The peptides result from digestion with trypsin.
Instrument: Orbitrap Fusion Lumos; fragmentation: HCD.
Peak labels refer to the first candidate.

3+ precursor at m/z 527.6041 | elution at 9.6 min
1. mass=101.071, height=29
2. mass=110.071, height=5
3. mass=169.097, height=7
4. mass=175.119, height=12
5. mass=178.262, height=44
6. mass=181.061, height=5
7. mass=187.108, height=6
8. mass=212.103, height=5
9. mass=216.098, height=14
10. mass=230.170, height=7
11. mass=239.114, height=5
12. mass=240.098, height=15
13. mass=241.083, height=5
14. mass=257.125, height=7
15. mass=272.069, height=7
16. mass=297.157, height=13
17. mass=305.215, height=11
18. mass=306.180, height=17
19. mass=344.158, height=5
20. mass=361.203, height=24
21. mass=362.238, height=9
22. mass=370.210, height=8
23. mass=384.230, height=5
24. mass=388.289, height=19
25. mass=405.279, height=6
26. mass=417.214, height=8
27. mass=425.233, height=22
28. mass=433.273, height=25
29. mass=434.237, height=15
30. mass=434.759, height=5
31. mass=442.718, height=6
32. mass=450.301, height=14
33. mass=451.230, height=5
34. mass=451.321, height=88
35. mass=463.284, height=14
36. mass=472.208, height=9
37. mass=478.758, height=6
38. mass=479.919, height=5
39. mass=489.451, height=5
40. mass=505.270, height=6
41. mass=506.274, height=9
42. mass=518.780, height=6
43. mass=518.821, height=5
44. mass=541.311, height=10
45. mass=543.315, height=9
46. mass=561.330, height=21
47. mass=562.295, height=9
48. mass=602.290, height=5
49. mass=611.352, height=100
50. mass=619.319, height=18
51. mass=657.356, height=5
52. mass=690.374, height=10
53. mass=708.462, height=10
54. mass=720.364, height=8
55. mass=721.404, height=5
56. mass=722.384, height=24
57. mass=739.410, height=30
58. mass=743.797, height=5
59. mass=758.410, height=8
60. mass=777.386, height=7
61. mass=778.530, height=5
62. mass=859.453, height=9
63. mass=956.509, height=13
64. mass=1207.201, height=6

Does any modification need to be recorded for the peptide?
Yes, the peptide has a TMTpro tag on the N-terminus.

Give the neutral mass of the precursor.
1579.790 Da, which is the difference m/z − 1.00728 multiplied by 3.

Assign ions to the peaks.
175.119 y1 +R, 434.237 y4 +ATS, 562.295 y5 +Q, 619.319 y6 +G, 720.364 y7 +T, 777.386 y8 +G, 362.238 b1 +(+304.21)-G, 433.273 b2 +A, 561.330 b3 +Q, 690.374 b4 +E, 417.214 y4-NH3, 602.290 y6-NH3, 405.279 a2, 101.071 immonium Q, 305.215 intact tag

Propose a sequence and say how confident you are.
* (+304.21)-GAQENGTGQATSR (0.99)